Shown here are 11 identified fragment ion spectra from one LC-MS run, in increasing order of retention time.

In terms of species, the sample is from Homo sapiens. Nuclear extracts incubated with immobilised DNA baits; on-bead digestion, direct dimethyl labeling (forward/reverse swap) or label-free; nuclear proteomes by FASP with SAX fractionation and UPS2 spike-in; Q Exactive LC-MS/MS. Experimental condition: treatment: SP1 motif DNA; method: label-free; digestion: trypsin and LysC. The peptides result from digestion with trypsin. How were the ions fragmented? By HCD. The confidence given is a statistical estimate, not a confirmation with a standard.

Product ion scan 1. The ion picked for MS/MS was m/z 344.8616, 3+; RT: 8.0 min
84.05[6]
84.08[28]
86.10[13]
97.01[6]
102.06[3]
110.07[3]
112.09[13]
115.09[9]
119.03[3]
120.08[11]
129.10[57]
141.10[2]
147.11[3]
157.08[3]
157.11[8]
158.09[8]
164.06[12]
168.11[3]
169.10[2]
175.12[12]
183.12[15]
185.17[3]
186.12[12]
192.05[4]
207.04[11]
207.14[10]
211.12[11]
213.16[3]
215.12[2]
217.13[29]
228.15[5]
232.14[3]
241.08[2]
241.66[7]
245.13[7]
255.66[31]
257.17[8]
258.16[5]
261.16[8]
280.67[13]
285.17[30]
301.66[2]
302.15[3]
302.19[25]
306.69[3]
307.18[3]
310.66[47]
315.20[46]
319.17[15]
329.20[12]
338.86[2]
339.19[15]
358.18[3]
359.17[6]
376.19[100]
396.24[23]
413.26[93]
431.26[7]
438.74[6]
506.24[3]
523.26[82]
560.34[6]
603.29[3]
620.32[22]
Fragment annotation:
84.08 immonium K-NH3
112.09 immonium R-NH3
120.08 immonium F
157.11 y1-H2O
158.09 y1-NH3
175.12 y1
186.12 GK internal
207.14 b4++
211.12 b2-NH3
215.12 y2-NH3
217.13 PF-CO internal
228.15 b2
232.14 y2
245.13 PF internal
255.66 b5++
257.17 a3
285.17 b3
301.66 y6-H2O++
302.15 y3-NH3
310.66 y6++
319.17 y3
329.20 b6++
338.86 prec-H2O+++
339.19 prec-NH3+++
358.18 y4-H2O
359.17 y4-NH3
376.19 y4
396.24 b4-NH3
413.26 b4
438.74 y9++
506.24 y5-NH3
523.26 y5
603.29 y6-NH3
620.32 y6
Possible identities:
1. RAGKPFGSGR [0.99]
Chemical formula: C44H73N17O12; Backbone bonds with an ion: 9 of 9

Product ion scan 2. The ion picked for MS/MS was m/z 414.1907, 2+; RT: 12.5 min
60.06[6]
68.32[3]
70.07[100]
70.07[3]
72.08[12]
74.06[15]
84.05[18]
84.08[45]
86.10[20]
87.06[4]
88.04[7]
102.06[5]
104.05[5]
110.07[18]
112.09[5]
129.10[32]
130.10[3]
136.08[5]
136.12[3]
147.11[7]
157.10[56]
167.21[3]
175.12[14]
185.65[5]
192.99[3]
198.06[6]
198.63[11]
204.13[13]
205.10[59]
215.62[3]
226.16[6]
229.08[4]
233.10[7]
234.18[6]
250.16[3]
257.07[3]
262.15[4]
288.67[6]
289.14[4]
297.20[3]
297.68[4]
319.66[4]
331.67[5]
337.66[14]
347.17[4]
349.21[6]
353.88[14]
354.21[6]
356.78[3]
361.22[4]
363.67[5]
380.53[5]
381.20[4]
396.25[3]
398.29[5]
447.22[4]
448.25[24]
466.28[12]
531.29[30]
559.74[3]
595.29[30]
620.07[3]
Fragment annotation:
72.08 immonium V
74.06 a1
104.05 immonium M
112.09 immonium R-NH3
175.12 y1
205.10 a2
215.62 y4-H2O++
233.10 b2
262.15 y2
289.14 y5-H2O++
361.22 y3
363.67 y6++
448.25 y4
531.29 y5-CH4SO
595.29 y5
Possible identities:
1. TMM[+15.9949]SVSR [0.99]
Chemical formula: C31H58N10O12S2; Backbone bonds with an ion: 6 of 6

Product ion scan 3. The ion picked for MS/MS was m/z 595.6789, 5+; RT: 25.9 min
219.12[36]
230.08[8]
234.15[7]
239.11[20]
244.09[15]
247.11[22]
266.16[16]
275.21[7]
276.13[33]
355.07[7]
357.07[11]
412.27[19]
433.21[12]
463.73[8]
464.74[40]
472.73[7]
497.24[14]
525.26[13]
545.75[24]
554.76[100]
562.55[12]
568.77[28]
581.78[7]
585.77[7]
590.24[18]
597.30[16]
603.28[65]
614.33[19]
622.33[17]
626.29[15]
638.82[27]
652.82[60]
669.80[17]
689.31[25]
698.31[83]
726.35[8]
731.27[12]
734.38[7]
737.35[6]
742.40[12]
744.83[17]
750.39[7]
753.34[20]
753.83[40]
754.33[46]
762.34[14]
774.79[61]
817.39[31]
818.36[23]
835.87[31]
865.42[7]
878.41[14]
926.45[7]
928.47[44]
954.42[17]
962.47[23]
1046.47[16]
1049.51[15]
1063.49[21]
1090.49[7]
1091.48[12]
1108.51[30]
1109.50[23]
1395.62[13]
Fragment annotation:
244.09 QD internal
266.16 b2
275.21 y2
276.13 FQ internal
412.27 y3
433.21 b7++
472.73 y8-H2O++
497.24 b8++
525.26 y9++
545.75 b9-H2O++
554.76 b9++
568.77 y10++
597.30 y5-NH3
603.28 b10++
614.33 y5
622.33 b5
626.29 y11++
652.82 b11++
669.80 y12++
689.31 y13-H2O++
698.31 y13++
726.35 b12++
742.40 y6
750.39 b6
753.34 y14-H2O++
753.83 y14-NH3++
754.33 y14-NH3++ isotope
762.34 y14++
835.87 y15++
865.42 b7
954.42 b17-H2O++
962.47 y8
1046.47 y19-H2O++
1049.51 y9
1090.49 b9-H2O
1091.48 b9-NH3
1108.51 b9
1395.62 y13
Possible identities:
1. KHQEVQDQDPVFQGSDSSGYQSDHKK [0.99]
Chemical formula: C125H188N38O47; Backbone bonds with an ion: 19 of 25

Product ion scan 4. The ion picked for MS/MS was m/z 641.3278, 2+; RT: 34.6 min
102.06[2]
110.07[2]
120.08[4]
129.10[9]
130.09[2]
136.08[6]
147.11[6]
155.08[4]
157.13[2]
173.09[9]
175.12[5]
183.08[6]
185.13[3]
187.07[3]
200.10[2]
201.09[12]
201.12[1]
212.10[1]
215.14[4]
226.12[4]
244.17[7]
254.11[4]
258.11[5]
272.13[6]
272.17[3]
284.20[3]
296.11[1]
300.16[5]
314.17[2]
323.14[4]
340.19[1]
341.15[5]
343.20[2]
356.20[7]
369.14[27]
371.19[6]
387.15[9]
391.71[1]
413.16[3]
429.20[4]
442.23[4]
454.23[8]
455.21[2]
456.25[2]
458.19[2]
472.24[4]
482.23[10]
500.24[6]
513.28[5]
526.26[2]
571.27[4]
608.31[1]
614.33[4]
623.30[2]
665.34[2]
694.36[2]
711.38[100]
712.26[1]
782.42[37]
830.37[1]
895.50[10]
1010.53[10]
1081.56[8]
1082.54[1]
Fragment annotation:
102.06 a1
155.08 GP internal
157.13 LA-CO internal
173.09 a2
175.12 y1
183.08 b2-H2O
185.13 LA internal
187.07 AD internal
201.09 b2
254.11 b3-H2O
258.11 AAD internal
272.13 b3
272.17 y2
300.16 ADL internal
356.20 y7++
369.14 b4-H2O
371.19 AADL internal
387.15 b4
391.71 y8++
456.25 y4
472.24 a5
482.23 b5-H2O
500.24 b5
513.28 y5
571.27 b6
614.33 y6
694.36 y7-NH3
711.38 y7
782.42 y8
895.50 y9
1010.53 y10
1081.56 y11
Possible identities:
1. EAADLAPTGPSPR [0.99]
Chemical formula: C54H88N16O20; Backbone bonds with an ion: 10 of 12

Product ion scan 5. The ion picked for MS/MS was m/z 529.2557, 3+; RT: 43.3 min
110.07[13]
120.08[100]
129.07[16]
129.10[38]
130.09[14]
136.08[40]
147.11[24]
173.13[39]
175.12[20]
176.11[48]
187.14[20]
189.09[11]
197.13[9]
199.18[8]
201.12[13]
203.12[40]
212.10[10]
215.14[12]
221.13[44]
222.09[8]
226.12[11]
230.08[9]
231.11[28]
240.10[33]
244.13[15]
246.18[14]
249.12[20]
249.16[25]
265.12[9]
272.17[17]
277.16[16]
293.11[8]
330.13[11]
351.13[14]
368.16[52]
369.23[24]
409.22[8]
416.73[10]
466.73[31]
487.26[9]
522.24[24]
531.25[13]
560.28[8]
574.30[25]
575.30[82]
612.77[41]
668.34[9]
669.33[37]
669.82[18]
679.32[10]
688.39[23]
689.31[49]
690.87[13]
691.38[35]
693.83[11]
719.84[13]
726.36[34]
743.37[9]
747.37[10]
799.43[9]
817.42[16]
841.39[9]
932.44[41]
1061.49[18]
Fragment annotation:
120.08 immonium F
136.08 immonium Y
175.12 y1
187.14 TL-CO internal
189.09 ST internal
197.13 TL-H2O internal
212.10 NP internal
215.14 TL internal
221.13 a2
231.11 b2-H2O
244.13 y4++
249.12 b2
249.16 LY-CO internal
265.12 YE-CO internal
272.17 y2
277.16 LY internal
293.11 YE internal
409.22 y7++
466.73 y8++
487.26 y4
522.24 y9-H2O++
531.25 y9++
574.30 y5
612.77 y10++
669.33 y11++
689.31 y6
719.84 y12++
817.42 y7
932.44 y8
1061.49 y9
Possible identities:
1. FTLYEN[+0.9840]KDSTNPR [0.99]
Chemical formula: C69H104N18O25; Backbone bonds with an ion: 11 of 12

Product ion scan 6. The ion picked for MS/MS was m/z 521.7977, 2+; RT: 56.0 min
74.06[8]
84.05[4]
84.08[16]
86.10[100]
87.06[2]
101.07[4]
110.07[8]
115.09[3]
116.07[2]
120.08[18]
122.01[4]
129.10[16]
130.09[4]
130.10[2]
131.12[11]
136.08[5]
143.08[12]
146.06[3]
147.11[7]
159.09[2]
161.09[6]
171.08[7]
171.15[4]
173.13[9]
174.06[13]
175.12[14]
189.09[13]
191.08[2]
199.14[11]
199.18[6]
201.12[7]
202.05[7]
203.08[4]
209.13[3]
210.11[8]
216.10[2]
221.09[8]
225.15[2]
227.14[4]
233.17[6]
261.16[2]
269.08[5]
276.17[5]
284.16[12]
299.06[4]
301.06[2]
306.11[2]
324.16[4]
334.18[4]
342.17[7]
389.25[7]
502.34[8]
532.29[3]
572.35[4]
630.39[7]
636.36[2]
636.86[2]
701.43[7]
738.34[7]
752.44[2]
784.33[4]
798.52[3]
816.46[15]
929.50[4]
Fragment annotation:
84.05 immonium Q-NH3
84.08 immonium K-NH3
86.10 immonium L/I
87.06 immonium N
101.07 immonium Q
129.10 y1-H2O
130.09 y1-NH3
147.11 y1
199.14 a2
209.13 b2-H2O
227.14 b2
261.16 y2
324.16 b3-H2O
342.17 b3
389.25 y3
502.34 y4
630.39 y5
701.43 y6
816.46 y7
Possible identities:
1. [+42.0106]-ALDAQIKNK [0.99]
Chemical formula: C45H79N13O15; Backbone bonds with an ion: 7 of 8

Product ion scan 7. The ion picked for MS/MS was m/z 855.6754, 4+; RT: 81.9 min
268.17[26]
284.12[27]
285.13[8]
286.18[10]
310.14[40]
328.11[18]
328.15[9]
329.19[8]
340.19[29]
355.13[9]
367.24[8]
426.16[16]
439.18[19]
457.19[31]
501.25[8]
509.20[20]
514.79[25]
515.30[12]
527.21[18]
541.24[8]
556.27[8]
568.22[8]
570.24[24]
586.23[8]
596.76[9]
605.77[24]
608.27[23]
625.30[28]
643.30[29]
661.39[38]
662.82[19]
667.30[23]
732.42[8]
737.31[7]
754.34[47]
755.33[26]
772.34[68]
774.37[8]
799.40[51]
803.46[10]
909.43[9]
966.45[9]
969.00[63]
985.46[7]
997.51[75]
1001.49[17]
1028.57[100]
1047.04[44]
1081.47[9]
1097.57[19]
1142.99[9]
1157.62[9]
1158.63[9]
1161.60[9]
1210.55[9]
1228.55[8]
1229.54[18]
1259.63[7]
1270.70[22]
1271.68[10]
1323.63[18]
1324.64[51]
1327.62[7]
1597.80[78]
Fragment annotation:
284.12 GPE internal
310.14 PET-H2O internal
328.11 PDD internal
328.15 PET internal
340.19 PEL internal
355.13 b3-NH3
426.16 b4-NH3
457.19 EPET internal
514.79 y10++
527.21 b5-NH3
570.24 PDDLE internal
625.30 b6-H2O
643.30 b6
661.39 y6
667.30 PELPDD internal
732.42 y7
754.34 b7-H2O
755.33 b7-NH3
772.34 b7
799.40 y15++
803.46 y8
969.00 y18++
997.51 y19++
1028.57 y10
1047.04 y20++
1081.47 b10-H2O
1157.62 y11
1158.63 y11 isotope
1210.55 b11-H2O
1228.55 b11
1270.70 y12
1327.62 b12
1597.80 y15
Possible identities:
1. QQDATVEPETEVVGPELPDDLEPQAAPTSTKK [0.90]
Chemical formula: C146H235N37O57; Backbone bonds with an ion: 13 of 31

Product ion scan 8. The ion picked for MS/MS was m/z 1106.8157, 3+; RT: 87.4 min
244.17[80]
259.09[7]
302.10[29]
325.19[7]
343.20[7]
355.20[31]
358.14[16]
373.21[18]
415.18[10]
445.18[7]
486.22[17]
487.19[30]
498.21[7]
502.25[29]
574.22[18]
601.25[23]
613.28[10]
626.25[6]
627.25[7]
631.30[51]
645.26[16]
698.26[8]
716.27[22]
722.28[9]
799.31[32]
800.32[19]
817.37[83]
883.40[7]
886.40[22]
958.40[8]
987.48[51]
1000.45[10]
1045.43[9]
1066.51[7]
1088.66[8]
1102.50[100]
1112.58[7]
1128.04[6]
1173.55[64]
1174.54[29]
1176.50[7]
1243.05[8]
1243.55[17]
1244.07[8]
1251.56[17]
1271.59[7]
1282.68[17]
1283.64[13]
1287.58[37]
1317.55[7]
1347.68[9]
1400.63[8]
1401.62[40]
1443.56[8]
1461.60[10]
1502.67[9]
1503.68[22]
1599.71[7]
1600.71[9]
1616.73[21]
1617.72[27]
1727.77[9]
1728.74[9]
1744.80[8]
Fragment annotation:
244.17 y2
259.09 EE internal
302.10 ADD internal
355.20 y3-H2O
358.14 PME internal
373.21 y3
415.18 b4
445.18 WEE internal
486.22 b5
487.19 PMEE internal
502.25 y4
574.22 WEEE internal
601.25 b6
613.28 y5-H2O
631.30 y5
645.26 PMEESA internal
698.26 b7-H2O
716.27 b7
799.31 b8-H2O
817.37 y6
987.48 y8
1045.43 b10
1102.50 y9
1173.55 y10
1243.05 y22-NH3++
1243.55 y22-NH3++ isotope
1251.56 y22++
1287.58 y11
1401.62 y12
1443.56 b14-H2O
1461.60 b14
1502.67 y13
1599.71 y14-NH3
1600.71 y14-NH3 isotope
1616.73 y14
1727.77 y15-NH3
1744.80 y15
Possible identities:
1. LADDADDTPMEESALQNTNNAN[+0.9840]GIWEEEPK [0.99]
Chemical formula: C137H208N36O58S; Backbone bonds with an ion: 20 of 29

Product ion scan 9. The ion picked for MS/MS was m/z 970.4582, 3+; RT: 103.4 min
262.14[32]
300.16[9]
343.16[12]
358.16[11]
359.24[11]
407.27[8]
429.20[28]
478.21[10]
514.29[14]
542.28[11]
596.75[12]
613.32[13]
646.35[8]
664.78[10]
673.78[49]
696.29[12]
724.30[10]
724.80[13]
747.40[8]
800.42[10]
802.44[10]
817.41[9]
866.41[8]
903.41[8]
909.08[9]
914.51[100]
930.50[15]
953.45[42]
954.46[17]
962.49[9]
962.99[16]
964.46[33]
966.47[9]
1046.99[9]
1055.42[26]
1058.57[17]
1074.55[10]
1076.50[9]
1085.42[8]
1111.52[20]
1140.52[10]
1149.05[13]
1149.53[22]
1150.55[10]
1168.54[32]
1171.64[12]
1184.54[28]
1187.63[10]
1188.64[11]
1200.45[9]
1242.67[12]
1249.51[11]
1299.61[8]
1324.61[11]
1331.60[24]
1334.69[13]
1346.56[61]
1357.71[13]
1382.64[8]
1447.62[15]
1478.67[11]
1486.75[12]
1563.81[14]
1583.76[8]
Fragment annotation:
262.14 y2
300.16 DLA internal
358.16 LED internal
429.20 b4
478.21 y4
514.29 a5
542.28 b5
596.75 y10++
613.32 b6
664.78 y12-H2O++
673.78 y12++
696.29 y6
724.30 y13++
724.80 y13++ isotope
817.41 b8
909.08 y24+++
964.46 prec-H2O+++
1046.99 y18++
1055.42 y9
1074.55 b10
1111.52 y19-H2O++
1140.52 y20-NH3++
1149.05 y20++
1184.54 y21++
1187.63 b11
1188.64 b11 isotope
1249.51 y11
1324.61 b24++
1334.69 b12
1346.56 y12
1447.62 y13
1563.81 b14
Possible identities:
1. ALEDLAGFKELFQTPGHTEESMTDDK [0.99]
Chemical formula: C126H193N31O46S; Backbone bonds with an ion: 16 of 25

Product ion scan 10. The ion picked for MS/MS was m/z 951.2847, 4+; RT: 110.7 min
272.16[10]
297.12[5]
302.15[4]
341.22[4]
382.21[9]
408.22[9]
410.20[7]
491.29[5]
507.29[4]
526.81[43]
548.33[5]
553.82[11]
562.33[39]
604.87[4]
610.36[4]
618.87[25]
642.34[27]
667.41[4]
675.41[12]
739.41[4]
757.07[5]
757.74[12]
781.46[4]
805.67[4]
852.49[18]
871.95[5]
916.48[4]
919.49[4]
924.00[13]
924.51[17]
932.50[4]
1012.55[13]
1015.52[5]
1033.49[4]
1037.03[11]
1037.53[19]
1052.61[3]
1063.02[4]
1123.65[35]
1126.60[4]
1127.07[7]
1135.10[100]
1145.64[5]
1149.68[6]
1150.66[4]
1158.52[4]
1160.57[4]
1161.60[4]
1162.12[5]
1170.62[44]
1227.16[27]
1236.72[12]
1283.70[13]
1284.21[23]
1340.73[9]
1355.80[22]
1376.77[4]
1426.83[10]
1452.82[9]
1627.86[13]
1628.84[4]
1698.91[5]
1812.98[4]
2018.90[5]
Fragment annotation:
272.16 b3
408.22 y3
491.29 b10++
526.81 b11++
553.82 b12-NH3++
562.33 b12++
610.36 b13-NH3++
618.87 b13++
642.34 y5
675.41 b14++
757.07 y20+++
919.49 y16-NH3++
1037.03 y18++
1037.53 y18++ isotope
1052.61 b11
1123.65 b12
1135.10 y20++
1170.62 y21++
1227.16 y22++
1283.70 y23++
1284.21 y23++ isotope
1452.82 y12
Possible identities:
1. TVALKGPVTNAAILLAPVSMLSSDFRPSLPLPHFNK [0.90]
Chemical formula: C175H285N45O47S; Backbone bonds with an ion: 12 of 35

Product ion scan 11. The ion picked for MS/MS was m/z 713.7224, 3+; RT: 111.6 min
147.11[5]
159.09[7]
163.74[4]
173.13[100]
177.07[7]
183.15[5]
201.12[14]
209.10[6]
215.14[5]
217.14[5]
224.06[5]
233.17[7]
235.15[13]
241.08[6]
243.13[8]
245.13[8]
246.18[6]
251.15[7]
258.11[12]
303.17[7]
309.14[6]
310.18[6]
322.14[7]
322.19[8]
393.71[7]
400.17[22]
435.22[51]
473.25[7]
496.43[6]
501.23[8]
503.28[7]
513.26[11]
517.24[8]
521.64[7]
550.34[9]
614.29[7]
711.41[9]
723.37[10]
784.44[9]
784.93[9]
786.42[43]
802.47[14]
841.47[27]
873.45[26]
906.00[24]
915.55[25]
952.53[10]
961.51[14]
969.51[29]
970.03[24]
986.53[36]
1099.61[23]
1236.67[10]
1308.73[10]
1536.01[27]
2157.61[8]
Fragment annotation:
147.11 y1
159.09 immonium W
173.13 a2
201.12 b2
209.10 AH internal
215.14 LQ[+0.9840]-CO internal
243.13 LQ[+0.9840] internal
246.18 y2
251.15 HI internal
258.11 GAE internal
322.19 LAH internal
393.71 y7++
503.28 y5
784.44 y14++
786.42 y7
873.45 y8
961.51 y17-NH3++
969.51 y9-NH3
970.03 y17++
986.53 y9
1099.61 y10
1236.67 y11
Possible identities:
1. SLQ[+0.9840]ELFLAHILSPWGAEVK [0.99]
Chemical formula: C101H155N23O28; Backbone bonds with an ion: 10 of 18